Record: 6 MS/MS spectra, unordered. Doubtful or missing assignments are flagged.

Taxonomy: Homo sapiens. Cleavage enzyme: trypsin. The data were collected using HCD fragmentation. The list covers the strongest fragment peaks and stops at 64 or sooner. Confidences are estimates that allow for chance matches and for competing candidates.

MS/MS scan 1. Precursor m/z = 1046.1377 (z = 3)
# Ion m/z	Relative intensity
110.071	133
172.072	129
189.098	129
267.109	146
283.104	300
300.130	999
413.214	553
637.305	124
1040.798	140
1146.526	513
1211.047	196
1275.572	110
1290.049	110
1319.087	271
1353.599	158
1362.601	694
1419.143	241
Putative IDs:
1. NGQISSEEPKQEEEREQGSDEISHHEK | 90%
Mods: none; Intensity explained: 92%; Protein: Caldesmon (CALD1, Q05682); Position in protein: 230-256; Protein's organism: Homo sapiens
Fragment matches: 110.07 is imm(H), 172.07 is b2, 267.11 is HE internal, 283.10 is b3-NH3, 300.13 is b3, 413.21 is b4, 637.31 is y5, 1146.53 is y19++, 1211.05 is y20++, 1275.57 is y21++, 1319.09 is y22++, 1353.60 is b24-H2O++, 1362.60 is b24++, 1419.14 is y24++

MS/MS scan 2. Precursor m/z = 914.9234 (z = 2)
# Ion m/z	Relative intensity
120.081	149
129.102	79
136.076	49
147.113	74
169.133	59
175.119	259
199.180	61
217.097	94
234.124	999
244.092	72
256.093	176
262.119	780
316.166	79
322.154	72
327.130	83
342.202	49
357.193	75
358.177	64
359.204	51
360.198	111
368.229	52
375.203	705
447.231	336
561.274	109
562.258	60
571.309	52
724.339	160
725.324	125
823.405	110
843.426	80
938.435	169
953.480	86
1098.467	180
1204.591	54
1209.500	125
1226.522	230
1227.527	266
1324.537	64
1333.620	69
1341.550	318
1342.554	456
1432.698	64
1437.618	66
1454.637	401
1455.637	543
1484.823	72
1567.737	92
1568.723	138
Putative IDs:
1. NFILDQC[Carbamidomethyl]N[Deamidated]VYNSGQR | 95%
2. NFILDQC[Carbamidomethyl]NVYN[Deamidated]SGQR | 5%
The peaks do not settle the modification site.
Mods: carbamidomethylation on C7 and deamidation on N8; Intensity explained: 79%; Protein: Heterogeneous nuclear ribonucleoprotein U-like protein 2 (HNRNPUL2, Q1KMD3); Position in protein: 532-546; Protein's organism: Homo sapiens
Fragment matches under the best match: 120.08 is imm(F), 136.08 is imm(Y), 175.12 is y1, 234.12 is a2, 244.09 is DQ internal, 262.12 is b2, 342.20 is ILD internal, 357.19 is b3-H2O, 358.18 is b3-NH3, 360.20 is y3, 375.20 is b3, 447.23 is y4, 561.27 is y5, 724.34 is y6, 823.41 is y7, 938.44 is y8, 1098.47 is y9, 1209.50 is y10-NH3, 1226.52 is y10, 1227.53 is y10 M+1, 1341.55 is y11, 1342.55 is y11 M+1, 1437.62 is y12-NH3, 1454.64 is y12, 1455.64 is y12 M+1

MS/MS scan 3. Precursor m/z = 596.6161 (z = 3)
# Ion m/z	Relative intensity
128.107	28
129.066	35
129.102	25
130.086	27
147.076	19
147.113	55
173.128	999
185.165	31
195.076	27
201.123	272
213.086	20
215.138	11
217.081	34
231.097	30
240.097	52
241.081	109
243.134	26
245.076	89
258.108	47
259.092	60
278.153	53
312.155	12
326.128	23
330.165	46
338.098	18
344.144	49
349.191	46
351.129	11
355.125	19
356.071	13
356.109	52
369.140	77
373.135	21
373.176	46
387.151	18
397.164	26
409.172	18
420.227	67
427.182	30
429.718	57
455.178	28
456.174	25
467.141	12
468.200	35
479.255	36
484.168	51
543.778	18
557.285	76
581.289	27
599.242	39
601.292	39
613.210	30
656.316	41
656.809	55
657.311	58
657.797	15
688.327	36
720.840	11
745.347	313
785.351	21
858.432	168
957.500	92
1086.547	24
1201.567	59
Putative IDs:
1. SLEEQN[Deamidated]EVIGMHAAMK | 98%
Mods: deamidation on N6; Intensity explained: 86%; Protein: Protein adenylyltransferase FICD (FICD, Q9BVA6); Position in protein: 257-272; Protein's organism: Homo sapiens
Fragment matches: 129.10 is y1-H2O, 130.09 is y1-NH3, 147.11 is y1, 173.13 is a2, 201.12 is b2, 215.14 is LE-CO internal, 217.08 is N[Deamidated]E-CO internal, 231.10 is EE-CO internal, 240.10 is EQ-H2O internal, 241.08 is EE-H2O internal, 243.13 is LE internal, 245.08 is N[Deamidated]E internal, 258.11 is EQ internal, 259.09 is EE internal, 278.15 is y2, 312.16 is b3-H2O, 326.13 is GMH internal, 330.17 is b3, 344.14 is N[Deamidated]EV internal, 349.19 is y3, 355.13 is EQN[Deamidated]-H2O internal, 369.14 is EEQ-H2O internal, 373.14 is EQN[Deamidated] internal, 373.18 is y7++, 387.15 is EEQ internal, 397.16 is GMHA internal, 420.23 is y4, 429.72 is y8++, 479.26 is y9++, 543.78 is y10++, 557.29 is y5, 601.29 is y11++, 656.32 is y12-H2O++, 656.81 is y12-NH3++, 657.31 is y12-NH3++ M+1, 688.33 is y6, 720.84 is y13-H2O++, 745.35 is y7, 785.35 is y14-H2O++, 858.43 is y8, 957.50 is y9, 1086.55 is y10, 1201.57 is y11

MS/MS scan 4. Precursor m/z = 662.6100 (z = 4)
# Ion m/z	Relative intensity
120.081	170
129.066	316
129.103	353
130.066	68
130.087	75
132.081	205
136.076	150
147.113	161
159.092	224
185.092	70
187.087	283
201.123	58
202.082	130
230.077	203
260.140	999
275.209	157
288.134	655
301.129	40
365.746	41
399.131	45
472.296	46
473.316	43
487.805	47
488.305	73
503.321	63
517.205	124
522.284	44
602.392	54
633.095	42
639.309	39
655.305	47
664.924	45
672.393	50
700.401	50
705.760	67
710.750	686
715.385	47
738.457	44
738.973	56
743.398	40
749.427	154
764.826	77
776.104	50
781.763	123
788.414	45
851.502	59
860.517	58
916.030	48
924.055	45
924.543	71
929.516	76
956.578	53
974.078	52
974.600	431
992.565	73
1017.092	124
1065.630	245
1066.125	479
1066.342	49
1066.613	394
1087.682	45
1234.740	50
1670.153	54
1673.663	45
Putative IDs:
1. TWNDPSVQQ[Deamidated]DIKFLPFKVVEKK | 60%
2. TWNDPSVQ[Deamidated]QDIKFLPFKVVEKK | 20%
3. TWNDPSVQQDIKFLPFKVVEKK selected as M+1 | 15%
Protein: Endoplasmic reticulum chaperone BiP (HSPA5, P11021); Position in protein: 102-123; Protein's organism: Homo sapiens
Fragment matches under the best match: 120.08 is imm(F), 129.10 is y1-H2O, 130.09 is y1-NH3, 147.11 is y1, 159.09 is imm(W), 185.09 is PS internal, 202.08 is ND-CO internal, 230.08 is ND internal, 260.14 is a2, 275.21 is y2, 288.13 is b2, 301.13 is WN internal, 365.75 is y6++, 472.30 is PFKV internal, 487.81 is y8++, 503.32 is y4, 517.21 is b4, 602.39 is y5, 700.40 is PFKVVE internal, 738.46 is y12++, 749.43 is y19+++, 851.50 is y14-H2O++, 860.52 is y14++, 916.03 is y15-NH3++, 924.54 is y15++, 956.58 is y8-H2O, 974.08 is y16++, 974.60 is y8, 1066.13 is y18++, 1087.68 is y9, 1234.74 is y10

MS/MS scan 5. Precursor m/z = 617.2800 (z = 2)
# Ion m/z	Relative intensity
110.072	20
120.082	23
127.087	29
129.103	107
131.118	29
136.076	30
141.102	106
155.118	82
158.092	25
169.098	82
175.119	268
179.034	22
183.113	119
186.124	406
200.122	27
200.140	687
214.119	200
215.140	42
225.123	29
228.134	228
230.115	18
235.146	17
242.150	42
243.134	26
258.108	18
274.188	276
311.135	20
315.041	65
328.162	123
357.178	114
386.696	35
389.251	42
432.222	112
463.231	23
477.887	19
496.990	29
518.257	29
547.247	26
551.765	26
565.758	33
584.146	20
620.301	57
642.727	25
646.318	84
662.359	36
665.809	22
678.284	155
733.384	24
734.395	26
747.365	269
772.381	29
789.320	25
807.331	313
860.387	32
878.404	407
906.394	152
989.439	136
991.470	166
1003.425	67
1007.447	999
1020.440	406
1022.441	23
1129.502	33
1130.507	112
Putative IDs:
1. NVNVEMDAADR | 99%
Mods: none; Intensity explained: 32%; Protein: GATOR2 complex protein WDR59 (WDR59, Q6PJI9); Position in protein: 404-414; Protein's organism: Homo sapiens
Fragment matches: 158.09 is y1-NH3, 175.12 is y1, 186.12 is a2, 214.12 is b2, 258.11 is DAA internal, 311.14 is b3-NH3, 328.16 is b3, 432.22 is y4, 547.25 is y5, 678.28 is y6, 789.32 is y7-H2O, 807.33 is y7, 906.39 is y8, 1003.43 is y9-NH3, 1020.44 is y9

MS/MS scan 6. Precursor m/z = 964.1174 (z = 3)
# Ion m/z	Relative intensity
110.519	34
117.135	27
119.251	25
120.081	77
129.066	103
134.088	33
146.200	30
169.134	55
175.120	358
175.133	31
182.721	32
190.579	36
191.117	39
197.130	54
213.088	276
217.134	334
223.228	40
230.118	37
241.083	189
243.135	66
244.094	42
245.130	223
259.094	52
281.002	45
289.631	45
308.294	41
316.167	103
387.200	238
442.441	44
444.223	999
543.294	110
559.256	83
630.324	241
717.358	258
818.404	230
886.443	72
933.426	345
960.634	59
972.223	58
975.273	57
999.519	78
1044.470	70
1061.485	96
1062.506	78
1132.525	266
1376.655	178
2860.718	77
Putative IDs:
1. [Acetyl]-SEPVKEESSELEQPFAQDTSSVGPDR | 90%
Mods: acetylation on the N-terminus; Intensity explained: 81%
Fragment matches: 120.08 is imm(F), 169.13 is PV-CO internal, 175.12 is y1, 197.13 is PV internal, 213.09 is PD internal, 217.13 is PF-CO internal, 241.08 is b2-H2O, 243.14 is EL internal, 244.09 is QD internal, 245.13 is PF internal, 259.09 is b2, 316.17 is PFA internal, 387.20 is y3, 444.22 is y4, 543.29 is y5, 559.26 is PFAQD internal, 630.32 is y6, 717.36 is y7, 818.40 is y8, 933.43 is y9, 1044.47 is y10-NH3, 1061.49 is y10, 1132.53 is y11, 1376.66 is y13